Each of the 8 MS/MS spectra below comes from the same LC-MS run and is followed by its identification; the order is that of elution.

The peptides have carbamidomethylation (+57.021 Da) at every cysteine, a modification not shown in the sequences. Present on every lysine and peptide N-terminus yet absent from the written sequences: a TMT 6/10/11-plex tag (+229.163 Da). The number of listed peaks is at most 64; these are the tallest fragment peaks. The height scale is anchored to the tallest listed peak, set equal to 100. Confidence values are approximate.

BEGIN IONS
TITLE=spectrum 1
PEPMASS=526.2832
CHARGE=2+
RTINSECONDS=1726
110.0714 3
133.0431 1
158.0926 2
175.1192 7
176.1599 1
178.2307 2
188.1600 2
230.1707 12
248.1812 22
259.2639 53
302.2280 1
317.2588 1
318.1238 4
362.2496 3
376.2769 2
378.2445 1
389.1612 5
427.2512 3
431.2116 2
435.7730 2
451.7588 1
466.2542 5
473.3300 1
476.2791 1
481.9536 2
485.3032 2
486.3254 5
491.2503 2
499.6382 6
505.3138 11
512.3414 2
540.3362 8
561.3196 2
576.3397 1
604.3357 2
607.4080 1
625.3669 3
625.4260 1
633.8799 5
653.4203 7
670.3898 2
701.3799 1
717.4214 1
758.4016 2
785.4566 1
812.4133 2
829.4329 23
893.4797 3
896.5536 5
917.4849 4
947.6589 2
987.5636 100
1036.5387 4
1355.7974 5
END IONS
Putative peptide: GGM[Oxidation]ILCR, 90%
Modifications: oxidation on M3
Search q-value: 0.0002
Protein's organism: Bacillus subtilis
Matched peaks: 230.1707 is tag ion | 540.3362 is b4-CH4SO | 175.1192 is y1 | 653.4203 is b5-CH4SO | 318.1238 is y2-NH3 | 427.2512 is b3-CH4SO | 604.3357 is b4 | 431.2116 is y3-NH3 | 491.2503 is b3 | 561.3196 is y4 | 158.0926 is y1-NH3 | 576.3397 is a4 | 717.4214 is b5 | 701.3799 is y6-CH4SO | 133.0431 is C(cam) immonium

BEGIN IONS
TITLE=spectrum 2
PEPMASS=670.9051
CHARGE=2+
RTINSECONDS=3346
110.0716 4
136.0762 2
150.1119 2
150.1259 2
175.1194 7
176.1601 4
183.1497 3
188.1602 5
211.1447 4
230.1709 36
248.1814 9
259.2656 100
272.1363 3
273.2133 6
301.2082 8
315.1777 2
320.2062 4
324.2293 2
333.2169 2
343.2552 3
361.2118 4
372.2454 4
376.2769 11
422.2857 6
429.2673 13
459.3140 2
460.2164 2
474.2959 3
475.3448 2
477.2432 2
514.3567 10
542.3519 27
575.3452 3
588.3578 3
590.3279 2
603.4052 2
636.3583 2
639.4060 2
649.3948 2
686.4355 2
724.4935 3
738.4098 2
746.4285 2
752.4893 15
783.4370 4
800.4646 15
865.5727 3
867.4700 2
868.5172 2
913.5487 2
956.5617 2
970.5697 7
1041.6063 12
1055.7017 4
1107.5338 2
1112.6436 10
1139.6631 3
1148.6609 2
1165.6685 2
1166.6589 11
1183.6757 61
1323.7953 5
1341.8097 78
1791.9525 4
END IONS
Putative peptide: MLTYQVK, 90%
Modifications: only the fixed ones
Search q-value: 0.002
Protein's organism: Bacillus subtilis
Matched peaks: 230.1709 is tag ion | 376.2769 is y1 | 361.2118 is b1 | 575.3452 is b3 | 474.2959 is b2 | 475.3448 is y2 | 603.4052 is y3 | 136.0762 is Y immonium | 333.2169 is a1 | 738.4098 is b4

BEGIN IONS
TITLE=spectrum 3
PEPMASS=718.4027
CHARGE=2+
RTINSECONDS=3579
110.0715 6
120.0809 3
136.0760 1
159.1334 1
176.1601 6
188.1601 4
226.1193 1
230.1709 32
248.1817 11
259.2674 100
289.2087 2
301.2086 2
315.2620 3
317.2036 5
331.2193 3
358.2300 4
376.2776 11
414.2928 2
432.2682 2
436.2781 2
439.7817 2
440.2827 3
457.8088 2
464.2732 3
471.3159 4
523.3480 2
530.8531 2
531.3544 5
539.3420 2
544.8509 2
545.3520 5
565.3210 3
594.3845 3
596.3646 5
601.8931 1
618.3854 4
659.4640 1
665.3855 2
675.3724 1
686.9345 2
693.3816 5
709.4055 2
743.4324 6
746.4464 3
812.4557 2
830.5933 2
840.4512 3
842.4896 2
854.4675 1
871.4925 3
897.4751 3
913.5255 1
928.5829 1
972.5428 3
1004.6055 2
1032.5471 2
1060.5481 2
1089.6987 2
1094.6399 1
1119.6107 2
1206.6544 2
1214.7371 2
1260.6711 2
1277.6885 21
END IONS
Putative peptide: SFTQFGYK, 99%
Modifications: only the fixed ones
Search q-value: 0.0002
Protein's organism: Bacillus subtilis
Matched peaks: 230.1709 is tag ion | 376.2776 is y1 | 743.4324 is y4 | 693.3816 is b4 | 317.2036 is b1 | 596.3646 is y3 | 565.3210 is b3 | 120.0809 is F immonium | 871.4925 is y5 | 464.2732 is b2 | 972.5428 is y6 | 897.4751 is b6 | 840.4512 is b5 | 539.3420 is y2 | 289.2087 is a1 | 436.2781 is a2 | 709.4055 is prec-H2O^2 | 812.4557 is a5 | 665.3855 is a4 | 1119.6107 is y7 | 854.4675 is y5-NH3 | 675.3724 is b4-H2O | 136.0760 is Y immonium

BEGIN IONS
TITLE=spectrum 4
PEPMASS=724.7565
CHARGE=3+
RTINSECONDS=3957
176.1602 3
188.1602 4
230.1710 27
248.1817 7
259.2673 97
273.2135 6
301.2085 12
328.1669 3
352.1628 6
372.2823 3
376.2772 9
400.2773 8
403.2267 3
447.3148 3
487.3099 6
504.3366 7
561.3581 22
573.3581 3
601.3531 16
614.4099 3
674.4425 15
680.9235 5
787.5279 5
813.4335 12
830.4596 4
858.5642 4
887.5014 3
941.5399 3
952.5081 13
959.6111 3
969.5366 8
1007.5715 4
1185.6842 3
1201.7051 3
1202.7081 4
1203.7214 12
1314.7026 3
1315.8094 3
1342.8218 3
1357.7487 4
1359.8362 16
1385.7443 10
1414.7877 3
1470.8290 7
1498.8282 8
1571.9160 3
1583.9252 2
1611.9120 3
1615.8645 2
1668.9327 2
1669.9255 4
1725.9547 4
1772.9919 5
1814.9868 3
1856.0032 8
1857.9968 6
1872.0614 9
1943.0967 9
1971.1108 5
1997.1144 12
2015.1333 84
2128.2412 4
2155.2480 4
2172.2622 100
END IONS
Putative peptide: AVSNPDRPFTAIIGGAK, 99%
Modifications: only the fixed ones
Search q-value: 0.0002
Protein's organism: Bacillus subtilis
Matched peaks: 2172.2622 is prec | 230.1710 is tag ion | 561.3581 is y4 | 1359.8362 is y11 | 601.3531 is b4 | 674.4425 is y5 | 952.5081 is b7-NH3 | 813.4335 is b6 | 301.2085 is b1 | 1385.7443 is b11 | 376.2772 is y1 | 1872.0614 is y16 | 400.2773 is b2 | 1498.8282 is b12 | 969.5366 is b7 | 504.3366 is y3 | 1470.8290 is a12 | 273.2135 is a1 | 487.3099 is b3 | 787.5279 is y6 | 1772.9919 is y15 | 858.5642 is y7 | 1357.7487 is a11 | 1725.9547 is b15 | 1669.9255 is b14 13C | 1342.8218 is y11-NH3 | 1571.9160 is y13 | 1314.7026 is b10 | 941.5399 is a7 | 447.3148 is y2 | 372.2823 is a2 | 573.3581 is a4 | 959.6111 is y8 | 1611.9120 is b13 | 1668.9327 is b14 | 1583.9252 is a13

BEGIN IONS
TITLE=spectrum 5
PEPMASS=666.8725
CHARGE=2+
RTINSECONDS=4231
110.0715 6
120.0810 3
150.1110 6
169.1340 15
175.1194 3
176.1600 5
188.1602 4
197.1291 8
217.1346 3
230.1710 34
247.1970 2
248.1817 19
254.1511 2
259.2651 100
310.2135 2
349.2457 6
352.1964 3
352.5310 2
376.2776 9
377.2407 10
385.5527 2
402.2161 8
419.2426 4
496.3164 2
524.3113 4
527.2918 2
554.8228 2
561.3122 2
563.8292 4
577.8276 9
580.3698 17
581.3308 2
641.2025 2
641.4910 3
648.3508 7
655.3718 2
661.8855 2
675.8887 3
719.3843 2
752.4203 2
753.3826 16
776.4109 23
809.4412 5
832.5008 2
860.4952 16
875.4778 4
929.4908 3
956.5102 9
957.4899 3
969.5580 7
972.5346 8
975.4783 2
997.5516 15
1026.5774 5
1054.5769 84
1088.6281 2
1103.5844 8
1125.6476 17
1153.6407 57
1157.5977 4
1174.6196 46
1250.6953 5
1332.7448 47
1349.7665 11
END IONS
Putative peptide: FFGGDGFK, 90%
Modifications: only the fixed ones
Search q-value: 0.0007
Protein's organism: Bacillus subtilis
Matched peaks: 1332.7448 is prec | 230.1710 is tag ion | 580.3698 is y3 | 753.3826 is b5 | 377.2407 is b1 | 376.2776 is y1 | 956.5102 is y7 | 349.2457 is a1 | 809.4412 is y6 | 524.3113 is b2 | 120.0810 is F immonium | 752.4203 is y5 | 581.3308 is b3 | 496.3164 is a2

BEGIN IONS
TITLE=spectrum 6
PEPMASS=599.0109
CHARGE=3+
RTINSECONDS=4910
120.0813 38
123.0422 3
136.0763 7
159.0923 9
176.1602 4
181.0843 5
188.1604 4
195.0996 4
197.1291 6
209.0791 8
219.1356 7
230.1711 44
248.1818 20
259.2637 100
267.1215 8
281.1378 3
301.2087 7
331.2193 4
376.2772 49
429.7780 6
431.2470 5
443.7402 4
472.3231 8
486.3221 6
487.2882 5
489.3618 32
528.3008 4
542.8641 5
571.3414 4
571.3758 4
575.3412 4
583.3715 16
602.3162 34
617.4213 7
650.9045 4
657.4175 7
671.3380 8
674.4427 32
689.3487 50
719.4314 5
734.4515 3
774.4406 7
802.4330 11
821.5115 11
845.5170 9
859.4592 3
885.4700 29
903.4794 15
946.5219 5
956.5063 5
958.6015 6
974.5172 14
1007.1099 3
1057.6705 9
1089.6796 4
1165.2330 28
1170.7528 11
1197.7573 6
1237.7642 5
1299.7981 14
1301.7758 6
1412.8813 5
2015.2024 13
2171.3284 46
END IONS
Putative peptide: AWDSITAFGQLK, 99%
Modifications: only the fixed ones
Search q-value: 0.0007
Protein's organism: Bacillus subtilis
Matched peaks: 689.3487 is b4 | 376.2772 is y1 | 230.1711 is tag ion | 120.0813 is F immonium | 602.3162 is b3 | 674.4427 is y4 | 489.3618 is y2 | 885.4700 is b6-H2O | 903.4794 is b6 | 974.5172 is b7 | 821.5115 is y5 | 802.4330 is b5 | 159.0923 is W immonium | 671.3380 is b4-H2O | 657.4175 is y4-NH3 | 301.2087 is b1 | 617.4213 is y3 | 774.4406 is a5 | 946.5219 is a7 | 487.2882 is b2 | 956.5063 is b7-H2O

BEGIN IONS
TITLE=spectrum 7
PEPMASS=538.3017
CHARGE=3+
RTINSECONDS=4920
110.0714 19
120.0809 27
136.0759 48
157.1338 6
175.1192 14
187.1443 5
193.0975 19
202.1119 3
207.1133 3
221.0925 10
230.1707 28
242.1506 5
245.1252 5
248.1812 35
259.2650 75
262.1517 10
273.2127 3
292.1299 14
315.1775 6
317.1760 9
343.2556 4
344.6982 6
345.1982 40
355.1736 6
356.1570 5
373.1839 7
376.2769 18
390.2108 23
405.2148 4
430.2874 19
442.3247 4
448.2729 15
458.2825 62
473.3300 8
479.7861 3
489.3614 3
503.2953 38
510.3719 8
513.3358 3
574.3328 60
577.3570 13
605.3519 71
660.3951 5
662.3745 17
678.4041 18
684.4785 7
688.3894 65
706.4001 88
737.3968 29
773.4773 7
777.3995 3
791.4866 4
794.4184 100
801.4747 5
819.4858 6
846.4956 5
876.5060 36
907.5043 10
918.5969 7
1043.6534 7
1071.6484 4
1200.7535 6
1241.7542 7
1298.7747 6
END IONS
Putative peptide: DIFTIGYAIQSR, 99%
Modifications: only the fixed ones
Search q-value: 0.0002
Protein's organism: Bacillus subtilis
Matched peaks: 794.4184 is y7 | 706.4001 is b4 | 605.3519 is b3 | 688.3894 is b4-H2O | 458.2825 is b2 | 574.3328 is y5 | 136.0759 is Y immonium | 345.1982 is b1 | 503.2953 is y4 | 876.5060 is b6 | 737.3968 is y6 | 230.1707 is tag ion | 120.0809 is F immonium | 390.2108 is y3 | 430.2874 is a2 | 193.0975 is GY-CO internal | 678.4041 is a4 | 175.1192 is y1 | 292.1299 is GYA internal | 577.3570 is a3 | 907.5043 is y8 | 221.0925 is GY internal | 262.1517 is y2 | 373.1839 is y3-NH3 | 819.4858 is b5 | 801.4747 is b5-H2O | 242.1506 is IQ internal | 245.1252 is y2-NH3 | 791.4866 is a5 | 405.2148 is IGYA internal

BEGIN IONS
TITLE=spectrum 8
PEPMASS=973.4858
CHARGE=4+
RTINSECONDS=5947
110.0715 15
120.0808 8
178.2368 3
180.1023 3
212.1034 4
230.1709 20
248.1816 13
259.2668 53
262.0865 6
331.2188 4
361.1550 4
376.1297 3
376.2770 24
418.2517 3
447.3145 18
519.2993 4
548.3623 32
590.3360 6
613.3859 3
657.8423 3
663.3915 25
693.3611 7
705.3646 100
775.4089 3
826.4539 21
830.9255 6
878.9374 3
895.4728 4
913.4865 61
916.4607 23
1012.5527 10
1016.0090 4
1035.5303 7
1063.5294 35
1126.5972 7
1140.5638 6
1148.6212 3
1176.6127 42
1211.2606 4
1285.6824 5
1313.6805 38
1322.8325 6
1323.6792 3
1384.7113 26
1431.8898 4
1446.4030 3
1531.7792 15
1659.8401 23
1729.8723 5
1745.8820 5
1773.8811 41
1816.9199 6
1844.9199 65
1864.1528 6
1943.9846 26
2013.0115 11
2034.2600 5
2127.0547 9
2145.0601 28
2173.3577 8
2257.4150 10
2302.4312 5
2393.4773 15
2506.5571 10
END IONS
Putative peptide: TSTADPNFLHAFQNAVSNLM[Oxidation]VNM[Oxidation]NVSYDTAK, 99%
Modifications: oxidation on M20 and oxidation on M23
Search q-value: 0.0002
Protein's organism: Bacillus subtilis
Matched peaks: 705.3646 is b5 | 1844.9199 is b15 | 913.4865 is y6 | 1176.6127 is b9 | 1773.8811 is b14 | 1313.6805 is b10 | 1063.5294 is b8 | 548.3623 is y3 | 2145.0601 is b18 | 1384.7113 is b11 | 1943.9846 is b16 | 663.3915 is y4 | 376.2770 is y1 | 1659.8401 is b13 | 916.4607 is b7 | 826.4539 is y5 | 230.1709 is tag ion | 447.3145 is y2 | 1531.7792 is b12 | 110.0715 is H immonium | 2013.0115 is b17-H2O | 1012.5527 is y7 | 2127.0547 is b18-H2O | 120.0808 is F immonium | 1035.5303 is a8 | 1126.5972 is y8 | 590.3360 is b4 | 262.0865 is NM[Oxidation] internal | 1816.9199 is a15 | 1285.6824 is a10 | 1745.8820 is a14 | 519.2993 is b3 | 212.1034 is PN internal | 361.1550 is M[Oxidation]VN internal | 895.4728 is y6-H2O | 331.2188 is b1 | 1016.0090 is b17^2 | 1323.6792 is y10-CH4SO | 376.1297 is NM[Oxidation]N internal | 1148.6212 is a9 | 878.9374 is b14-NH3^2 | 418.2517 is b2

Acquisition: Sample from Bacillus subtilis PY79. Conditions of this sample: strain: PY79; material: mature spores; extract: high pH reversed-phase peptide fraction; fraction: 7. Proteolysis was carried out with trypsin. Mass spectrometer used: Orbitrap Fusion.